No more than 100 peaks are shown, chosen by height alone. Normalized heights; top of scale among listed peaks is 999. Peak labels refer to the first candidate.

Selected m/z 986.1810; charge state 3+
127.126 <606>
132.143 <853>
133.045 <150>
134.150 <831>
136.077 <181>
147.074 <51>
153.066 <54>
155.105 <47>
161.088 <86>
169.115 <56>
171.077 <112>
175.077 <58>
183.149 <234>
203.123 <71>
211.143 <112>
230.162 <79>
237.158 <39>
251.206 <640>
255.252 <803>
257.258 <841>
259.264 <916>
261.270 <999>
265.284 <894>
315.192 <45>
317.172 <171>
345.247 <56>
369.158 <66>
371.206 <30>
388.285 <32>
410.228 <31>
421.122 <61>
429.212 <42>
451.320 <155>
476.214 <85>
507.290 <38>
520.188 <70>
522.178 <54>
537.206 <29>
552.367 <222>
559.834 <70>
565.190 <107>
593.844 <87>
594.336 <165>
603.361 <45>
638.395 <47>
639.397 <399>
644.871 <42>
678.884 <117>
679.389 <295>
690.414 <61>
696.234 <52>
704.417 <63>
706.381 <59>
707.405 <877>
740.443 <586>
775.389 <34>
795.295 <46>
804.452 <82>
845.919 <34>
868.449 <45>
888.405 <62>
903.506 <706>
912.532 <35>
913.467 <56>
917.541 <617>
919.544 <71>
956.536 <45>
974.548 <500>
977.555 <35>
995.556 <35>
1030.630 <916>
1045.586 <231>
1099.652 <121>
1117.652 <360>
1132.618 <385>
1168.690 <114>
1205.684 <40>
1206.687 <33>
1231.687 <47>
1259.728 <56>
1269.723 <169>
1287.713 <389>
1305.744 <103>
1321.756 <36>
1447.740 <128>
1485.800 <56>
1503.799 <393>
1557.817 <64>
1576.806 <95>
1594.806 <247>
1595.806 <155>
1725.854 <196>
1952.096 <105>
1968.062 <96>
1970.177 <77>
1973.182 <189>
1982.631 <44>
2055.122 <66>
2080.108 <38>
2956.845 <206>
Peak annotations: y(1) (451.32) | y(2) (552.37) | y(3) (639.40) | y(4) (740.44) | y(5) (903.51) | y(6) (974.55) | y(7) (1045.59) | y(8) (1132.62) | y(9) (1231.69) | b(2) (507.29) | b(4) (707.41) | b(5) (804.45) | b(6) (917.54) | b(7) (1030.63) | b(8) (1117.65) | b(10) (1305.74) | b(12) (1594.81) | b(13) (1725.85) | y(6)-18 (956.54) | b(8)-18 (1099.65) | b(10)-18 (1287.71) | b(11)-18 (1447.74) | b(12)-18 (1576.81) | internal LP-28 (183.15) | internal LP (211.14) | internal C[+57.0215]EM (421.12) | internal C[+57.0215]EMV (520.19) | imm. Y (136.08) | tag reporter (127.13) | tag reporter (132.14) | tag reporter (134.15) | b(12)+i (1595.81)
Candidate: [+304.2071]-MASLPLISSTC[+57.0215]EMVSAAYTSTK[+304.2071] (almost certain, 99%)
Modified residues: a TMTpro tag on the N-terminus, carbamidomethylation on C11 and a TMTpro tag on K22; Chemical formula: C115[13C]14H216N26[15N]4O41S3; Calculated monoisotopic mass: 2955.5252 Da; Mass error: -1.4 ppm; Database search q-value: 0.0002; Neutral mass: 2955.521 Da; Order not fixed by the main ion series: M1-A2, S3-L4, S9-T10, C11-E12

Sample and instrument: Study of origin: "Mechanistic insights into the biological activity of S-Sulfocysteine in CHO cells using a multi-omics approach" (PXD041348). Taxon: Cricetulus griseus. Sample details: run type: fraction series; strain: CHO-K1 GS; material: cells; extract: tryptic peptides, high pH reversed-phase fraction; fraction: fraction 4. Proteins were digested with trypsin. The instrument in this experiment was timsTOF Pro.